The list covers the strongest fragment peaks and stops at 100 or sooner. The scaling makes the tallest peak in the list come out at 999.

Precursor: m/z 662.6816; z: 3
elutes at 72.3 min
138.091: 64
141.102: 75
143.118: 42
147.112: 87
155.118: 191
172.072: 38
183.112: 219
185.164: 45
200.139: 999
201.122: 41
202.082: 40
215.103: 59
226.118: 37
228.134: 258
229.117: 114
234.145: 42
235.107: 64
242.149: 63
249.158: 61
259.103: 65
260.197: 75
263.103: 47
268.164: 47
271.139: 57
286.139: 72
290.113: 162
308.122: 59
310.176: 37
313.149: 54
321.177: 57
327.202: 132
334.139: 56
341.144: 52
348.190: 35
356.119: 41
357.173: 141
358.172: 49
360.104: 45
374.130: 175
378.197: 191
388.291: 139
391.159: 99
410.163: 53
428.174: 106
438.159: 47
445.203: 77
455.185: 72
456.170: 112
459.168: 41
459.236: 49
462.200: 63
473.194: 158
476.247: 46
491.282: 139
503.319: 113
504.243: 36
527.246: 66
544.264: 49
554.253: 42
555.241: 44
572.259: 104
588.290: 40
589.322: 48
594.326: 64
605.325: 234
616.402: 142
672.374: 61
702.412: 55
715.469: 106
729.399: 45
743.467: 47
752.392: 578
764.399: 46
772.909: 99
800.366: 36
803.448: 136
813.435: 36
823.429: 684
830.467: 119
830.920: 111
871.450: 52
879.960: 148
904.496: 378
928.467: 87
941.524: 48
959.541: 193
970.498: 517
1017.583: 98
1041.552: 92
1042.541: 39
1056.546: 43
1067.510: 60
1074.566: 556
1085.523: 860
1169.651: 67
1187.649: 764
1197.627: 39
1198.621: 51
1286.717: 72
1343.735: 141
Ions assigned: 147.112 (y1); 260.197 (y2); 388.291 (y3); 503.319 (y4); 616.402 (y5); 715.469 (y6); 959.541 (y8); 1074.566 (y9); 1187.649 (y10); 594.326 (y10²⁺); 1286.717 (y11); 1343.735 (y12); 672.374 (y12²⁺); 729.399 (y13²⁺); 772.909 (y14²⁺); 879.960 (y16²⁺); 228.134 (b2); 327.202 (b3); 941.524 (y8-H2O); 1056.546 (y9-H2O); 1169.651 (y10-H2O); 764.399 (y14-NH3²⁺); 871.450 (y16-NH3²⁺); 310.176 (b3-NH3); 200.139 (a2); 259.103 (int. SNG); 271.139 (int. NGV); 358.172 (int. SNGV); 360.104 (int. DED); 374.130 (int. DSNG); 459.168 (int. DEDV)
Best match: NLVDSNGVIDEDVLDKLK (99%)
PTMs: none; Calculated monoisotopic mass: 1985.0317 Da; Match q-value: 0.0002; Precursor neutral mass: 1985.023 Da

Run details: Biological source: Segatella baroniae B14. Protease for the digest: trypsin. Instrument: Q Exactive HF, HCD.